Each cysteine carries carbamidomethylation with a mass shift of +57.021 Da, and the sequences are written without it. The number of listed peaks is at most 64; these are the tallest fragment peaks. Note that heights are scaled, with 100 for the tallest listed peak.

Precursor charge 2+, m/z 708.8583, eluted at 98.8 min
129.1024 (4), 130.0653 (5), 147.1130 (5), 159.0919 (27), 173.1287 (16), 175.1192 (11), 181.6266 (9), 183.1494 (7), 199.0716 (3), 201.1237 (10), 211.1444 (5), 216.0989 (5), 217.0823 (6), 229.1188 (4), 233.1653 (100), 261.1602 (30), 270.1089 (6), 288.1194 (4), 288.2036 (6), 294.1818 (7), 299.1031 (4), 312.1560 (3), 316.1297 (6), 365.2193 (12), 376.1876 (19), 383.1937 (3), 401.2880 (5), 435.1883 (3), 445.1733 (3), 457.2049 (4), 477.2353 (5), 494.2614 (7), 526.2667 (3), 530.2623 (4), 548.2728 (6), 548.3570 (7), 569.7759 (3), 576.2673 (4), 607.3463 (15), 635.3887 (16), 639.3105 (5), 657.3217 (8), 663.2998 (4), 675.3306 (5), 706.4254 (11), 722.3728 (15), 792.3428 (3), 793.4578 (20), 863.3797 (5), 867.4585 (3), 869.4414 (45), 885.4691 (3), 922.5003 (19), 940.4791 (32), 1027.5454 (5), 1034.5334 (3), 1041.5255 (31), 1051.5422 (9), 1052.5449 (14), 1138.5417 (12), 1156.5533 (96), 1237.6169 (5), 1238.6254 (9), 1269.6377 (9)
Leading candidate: FLDTAFDLEAFK 0.99
Modified residues: none
Chemical formula: C68H97N13O20
Monoisotopic mass: 1415.6973 Da
Explained intensity: 63%
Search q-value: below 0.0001
Order not fixed by the main ion series: none
Annotation:
129.1024 4 y1-H2O
130.0653 5 none
147.1130 5 y1
159.0919 27 none
173.1287 16 none
175.1192 11 none
181.6266 9 none
183.1494 7 none
199.0716 3 internal-DT-H2O
201.1237 10 none
211.1444 5 none
216.0989 5 none
217.0823 6 internal-DT
229.1188 4 internal-LD
233.1653 100 a2
261.1602 30 b2
270.1089 6 internal-DTA-H2O
288.1194 4 internal-DTA
288.2036 6 none
294.1818 7 y2
299.1031 4 none
312.1560 3 none
316.1297 6 none
365.2193 12 y3
376.1876 19 b3
383.1937 3 none
401.2880 5 none
435.1883 3 internal-DTAF
445.1733 3 none
457.2049 4 none
477.2353 5 b4
494.2614 7 y4
526.2667 3 none
530.2623 4 b5-H2O
548.2728 6 b5
548.3570 7 none
569.7759 3 y10-H2O(2+)
576.2673 4 none
607.3463 15 y5
635.3887 16 none
639.3105 5 none
657.3217 8 none
663.2998 4 none
675.3306 5 none
706.4254 11 none
722.3728 15 y6
792.3428 3 none
793.4578 20 none
863.3797 5 none
867.4585 3 none
869.4414 45 y7
885.4691 3 none
922.5003 19 none
940.4791 32 y8
1027.5454 5 none
1034.5334 3 none
1041.5255 31 y9
1051.5422 9 none
1052.5449 14 none
1138.5417 12 y10-H2O
1156.5533 96 y10
1237.6169 5 none
1238.6254 9 none
1269.6377 9 y11
Probably co-isolated: TVSQTSAPIWEESASFLIR/3 at m/z 708.03, with y1 175.1192, b2 201.1237, y2 288.2036, y3 401.2880, y4 548.3570, y5 635.3887, b7 675.3306, y6 706.4254, y7 793.4578, b9 885.4691, y8 922.5003, y9 1051.5422, y10 1237.6169

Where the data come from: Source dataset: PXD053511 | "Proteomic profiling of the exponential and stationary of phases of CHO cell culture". Material from Cricetulus griseus was analysed. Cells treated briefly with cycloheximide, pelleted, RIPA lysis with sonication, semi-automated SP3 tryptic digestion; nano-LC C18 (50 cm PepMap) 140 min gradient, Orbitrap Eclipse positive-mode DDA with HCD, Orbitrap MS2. Recorded for this sample: strain: CHO-K1GS (non-antibody producing); material: cell pellet; medium: CD FortiCHO with 4 mM L-glutamine; treatment: cycloheximide before harvest; dose: 100 µg/ml for 5 min; time: 96 h (exponential phase). Digest: trypsin. Note that the data were acquired on Orbitrap Eclipse with HCD fragmentation.